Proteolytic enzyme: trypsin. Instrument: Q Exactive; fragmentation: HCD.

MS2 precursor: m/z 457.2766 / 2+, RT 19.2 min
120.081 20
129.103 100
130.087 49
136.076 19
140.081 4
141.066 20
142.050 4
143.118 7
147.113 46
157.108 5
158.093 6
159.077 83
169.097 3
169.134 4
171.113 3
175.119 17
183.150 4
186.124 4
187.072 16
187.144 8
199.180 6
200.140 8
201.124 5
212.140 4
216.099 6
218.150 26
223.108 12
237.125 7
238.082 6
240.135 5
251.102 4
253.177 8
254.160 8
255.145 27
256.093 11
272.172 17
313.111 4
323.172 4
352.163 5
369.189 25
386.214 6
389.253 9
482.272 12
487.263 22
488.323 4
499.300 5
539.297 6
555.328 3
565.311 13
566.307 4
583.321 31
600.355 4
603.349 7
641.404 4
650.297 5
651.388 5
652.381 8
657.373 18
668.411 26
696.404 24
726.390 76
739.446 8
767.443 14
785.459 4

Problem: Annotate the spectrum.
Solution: 129.103 is y1-H2O; 130.087 is y1-NH3; 147.113 is y1; 200.140 is y2-H2O; 201.124 is y2-NH3; 218.150 is y2; 254.160 is b2; 352.163 is b3-NH3; 369.189 is b3; 482.272 is b4; 555.328 is a5; 565.311 is b5-H2O; 583.321 is b5; 668.411 is a6; 696.404 is b6; 739.446 is a7; 767.443 is b7

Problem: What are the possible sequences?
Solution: RPDITLAK [high]